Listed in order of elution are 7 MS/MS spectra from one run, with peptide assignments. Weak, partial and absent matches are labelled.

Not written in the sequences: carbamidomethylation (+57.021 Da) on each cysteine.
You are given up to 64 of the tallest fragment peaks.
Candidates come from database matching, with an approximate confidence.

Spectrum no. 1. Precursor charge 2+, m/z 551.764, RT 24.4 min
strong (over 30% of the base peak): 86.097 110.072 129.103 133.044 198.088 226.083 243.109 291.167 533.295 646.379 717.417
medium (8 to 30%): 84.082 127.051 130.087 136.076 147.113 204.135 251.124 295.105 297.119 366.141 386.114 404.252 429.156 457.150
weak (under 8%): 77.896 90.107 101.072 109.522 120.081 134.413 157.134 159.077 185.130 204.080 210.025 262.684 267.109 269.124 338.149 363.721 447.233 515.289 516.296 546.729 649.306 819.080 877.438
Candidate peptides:
1. N(-17.03)GACAIEISGK [70%]
Fragment matches:
| m/z | ion |
|---|---|
| 147.11 | y1 |
| 204.14 | y2 |
| 291.17 | y3 |
| 404.25 | y4 |
| 533.30 | y5 |
| 646.38 | y6 |
| 717.42 | y7 |
| 226.08 | b3 |
| 386.11 | b4 |
| 457.15 | b5 |
| 129.10 | y1-H2O |
| 130.09 | y1-NH3 |
| 515.29 | y5-H2O |
| 127.05 | a2 |
| 198.09 | a3 |
| 429.16 | a5 |
| 157.13 | int. AI-CO |
| 185.13 | int. AI |
| 84.08 | immonium K-NH3 |
| 86.10 | immonium L/I |
| 133.04 | immonium C(cam) |

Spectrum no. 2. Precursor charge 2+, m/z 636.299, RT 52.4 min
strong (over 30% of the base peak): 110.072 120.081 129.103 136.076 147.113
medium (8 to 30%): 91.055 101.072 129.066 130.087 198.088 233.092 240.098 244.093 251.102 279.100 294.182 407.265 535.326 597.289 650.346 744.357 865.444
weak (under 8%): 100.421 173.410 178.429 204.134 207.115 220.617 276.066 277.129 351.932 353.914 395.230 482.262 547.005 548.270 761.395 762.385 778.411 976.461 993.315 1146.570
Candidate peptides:
1. YDQSQN(+0.98)QLFK [95%]
Modified residues: deamidation on N6; Elemental formula: C56H82N14O20; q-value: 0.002; Stretches of unproven order: Y1-D2
Fragment matches:
| m/z | ion |
|---|---|
| 147.11 | y1 |
| 294.18 | y2 |
| 407.27 | y3 |
| 535.33 | y4 |
| 650.35 | y5 |
| 778.41 | y6 |
| 865.44 | y7 |
| 279.10 | b2 |
| 129.10 | y1-H2O |
| 130.09 | y1-NH3 |
| 251.10 | a2 |
| 244.09 | int. DQ |
| 101.07 | immonium Q |
| 120.08 | immonium F |
| 136.08 | immonium Y |

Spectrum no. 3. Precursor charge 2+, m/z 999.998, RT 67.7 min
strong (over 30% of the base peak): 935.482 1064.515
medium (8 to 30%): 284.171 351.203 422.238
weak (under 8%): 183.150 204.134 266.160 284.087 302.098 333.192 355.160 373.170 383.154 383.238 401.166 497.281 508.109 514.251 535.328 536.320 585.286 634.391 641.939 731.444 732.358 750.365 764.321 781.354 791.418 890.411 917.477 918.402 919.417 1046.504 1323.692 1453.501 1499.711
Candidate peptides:
1. ISEGCKCVKEGDVIAFGK as its M+2 isotope [90%]
Modified residues: only the fixed ones; Elemental formula: C85H141N23O28S2; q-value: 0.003; Stretches of unproven order: I1-K9, E10-D12, G17-K18
Fragment matches:
| m/z | ion |
|---|---|
| 204.13 | y2 |
| 351.20 | y3 |
| 422.24 | y4 |
| 535.33 | y5 |
| 634.39 | y6 |
| 935.48 | y9 |
| 333.19 | y3-H2O |
| 917.48 | y9-H2O |
| 284.09 | int. EGD-H2O |
| 302.10 | int. EGD |
| 401.17 | int. EGDV |

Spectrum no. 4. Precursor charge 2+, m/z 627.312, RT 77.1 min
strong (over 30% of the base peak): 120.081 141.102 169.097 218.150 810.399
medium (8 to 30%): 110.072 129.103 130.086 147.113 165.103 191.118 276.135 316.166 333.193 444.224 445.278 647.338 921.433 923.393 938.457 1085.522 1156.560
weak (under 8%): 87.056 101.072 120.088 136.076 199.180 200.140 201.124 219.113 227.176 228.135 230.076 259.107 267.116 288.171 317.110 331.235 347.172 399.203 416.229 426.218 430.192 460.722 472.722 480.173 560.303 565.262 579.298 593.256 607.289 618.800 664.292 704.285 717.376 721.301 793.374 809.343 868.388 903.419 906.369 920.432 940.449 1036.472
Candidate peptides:
1. PAFQYSDNIAK [99%]
Modified residues: none; Elemental formula: C57H84N14O18; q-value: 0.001; Stretches of unproven order: none
Fragment matches:
| m/z | ion |
|---|---|
| 147.11 | y1 |
| 218.15 | y2 |
| 331.24 | y3 |
| 445.28 | y4 |
| 560.30 | y5 |
| 647.34 | y6 |
| 810.40 | y7 |
| 938.46 | y8 |
| 1085.52 | y9 |
| 1156.56 | y10 |
| 169.10 | b2 |
| 316.17 | b3 |
| 444.22 | b4 |
| 607.29 | b5 |
| 809.34 | b7 |
| 923.39 | b8 |
| 1036.47 | b9 |
| 129.10 | y1-H2O |
| 130.09 | y1-NH3 |
| 200.14 | y2-H2O |
| 201.12 | y2-NH3 |
| 793.37 | y7-NH3 |
| 921.43 | y8-NH3 |
| 460.72 | y8-H2O++ |
| 426.22 | b4-H2O |
| 906.37 | b8-NH3 |
| 141.10 | a2 |
| 288.17 | a3 |
| 416.23 | a4 |
| 618.80 | prec-NH3++ |
| 191.12 | int. AF-CO |
| 219.11 | int. AF |
| 228.14 | int. NI |
| 230.08 | int. DN |
| 276.14 | int. FQ |
| 317.11 | int. SDN |
| 347.17 | int. AFQ |
| 430.19 | int. SDNI |
| 480.17 | int. YSDN |
| 87.06 | immonium N |
| 101.07 | immonium Q |
| 120.08 | immonium F |
| 136.08 | immonium Y |

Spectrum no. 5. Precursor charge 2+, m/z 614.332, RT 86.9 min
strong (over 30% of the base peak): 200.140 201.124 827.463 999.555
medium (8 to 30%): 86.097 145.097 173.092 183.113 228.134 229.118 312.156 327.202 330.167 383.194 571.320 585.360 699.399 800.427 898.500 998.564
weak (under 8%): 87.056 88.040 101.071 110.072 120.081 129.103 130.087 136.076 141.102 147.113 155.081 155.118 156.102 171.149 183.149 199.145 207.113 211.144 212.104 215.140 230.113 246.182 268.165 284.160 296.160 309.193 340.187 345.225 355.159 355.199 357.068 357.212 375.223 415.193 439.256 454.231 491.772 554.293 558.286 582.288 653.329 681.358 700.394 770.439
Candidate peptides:
1. N(+0.98)ITAGANPIEVK [98%]
Modified residues: deamidation on N1; Elemental formula: C53H90N14O19; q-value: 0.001; Stretches of unproven order: N1-I2, P8-I9
Fragment matches:
| m/z | ion |
|---|---|
| 147.11 | y1 |
| 246.18 | y2 |
| 375.22 | y3 |
| 585.36 | y5 |
| 699.40 | y6 |
| 770.44 | y7 |
| 827.46 | y8 |
| 898.50 | y9 |
| 999.56 | y10 |
| 229.12 | b2 |
| 330.17 | b3 |
| 129.10 | y1-H2O |
| 130.09 | y1-NH3 |
| 357.21 | y3-H2O |
| 312.16 | b3-H2O |
| 383.19 | b4-H2O |
| 88.04 | a1 |
| 201.12 | a2 |
| 145.10 | int. TA-CO |
| 155.08 | int. TA-H2O |
| 173.09 | int. TA |
| 183.15 | int. PI-CO |
| 211.14 | int. PI |
| 212.10 | int. NP |
| 215.14 | int. IT |
| 230.11 | int. TAG |
| 340.19 | int. PIE |
| 439.26 | int. PIEV |
| 454.23 | int. NPIE |
| 86.10 | immonium L/I |
| 87.06 | immonium N |

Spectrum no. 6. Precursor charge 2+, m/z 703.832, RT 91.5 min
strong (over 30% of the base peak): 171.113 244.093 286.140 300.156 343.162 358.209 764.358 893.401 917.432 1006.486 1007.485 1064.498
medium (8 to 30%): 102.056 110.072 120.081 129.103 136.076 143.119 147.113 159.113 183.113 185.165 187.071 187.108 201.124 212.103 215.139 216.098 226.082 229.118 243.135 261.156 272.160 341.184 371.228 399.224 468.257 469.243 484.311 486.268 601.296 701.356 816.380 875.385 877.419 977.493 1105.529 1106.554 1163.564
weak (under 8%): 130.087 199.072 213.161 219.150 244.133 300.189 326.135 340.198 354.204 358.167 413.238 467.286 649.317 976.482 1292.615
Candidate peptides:
1. NEVFTDSAN(-17.03)GITR [65%]
Fragment matches:
| m/z | ion |
|---|---|
| 701.36 | y7 |
| 816.38 | y8 |
| 917.43 | y9 |
| 1064.50 | y10 |
| 1163.56 | y11 |
| 1292.62 | y12 |
| 244.09 | b2 |
| 343.16 | b3 |
| 226.08 | b2-H2O |
| 326.14 | b3-NH3 |
| 216.10 | a2 |
| 272.16 | int. GIT |
| 102.06 | immonium E |
| 120.08 | immonium F |

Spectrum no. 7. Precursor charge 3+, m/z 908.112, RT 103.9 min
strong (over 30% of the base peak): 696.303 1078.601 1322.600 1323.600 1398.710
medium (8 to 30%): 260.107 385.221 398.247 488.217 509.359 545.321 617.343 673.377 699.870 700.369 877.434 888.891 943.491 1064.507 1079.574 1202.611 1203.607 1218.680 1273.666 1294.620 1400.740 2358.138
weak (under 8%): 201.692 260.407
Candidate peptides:
1. RQIFQGM(+15.99)DACVPVGTTGESATLTHK as its M+2 isotope [90%]
Modified residues: oxidation on M7; Elemental formula: C114H186N34O39S2; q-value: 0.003; Stretches of unproven order: R1-I3, G6-M7, D8-V11, P12-V13, G14-T16, G17-L22, T23-K25
Fragment matches:
| m/z | ion |
|---|---|
| 385.22 | y3 |
| 943.49 | y9 |
| 1202.61 | y12 |
| 1398.71 | y14 |
| 699.87 | y14++ |
| 398.25 | b3 |
| 545.32 | b4 |
| 673.38 | b5 |
| 877.43 | b7 |
| 1322.60 | b11 |
| 488.22 | b8-NH3++ |
| 700.37 | y14++ iso1 |
| 1203.61 | y12 iso1 |
| 1323.60 | b11 iso1 |

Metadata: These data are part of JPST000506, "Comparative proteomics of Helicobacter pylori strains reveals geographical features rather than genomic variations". Sample conditions: organism: Helicobacter pylori. Proteins were cut into peptides with trypsin.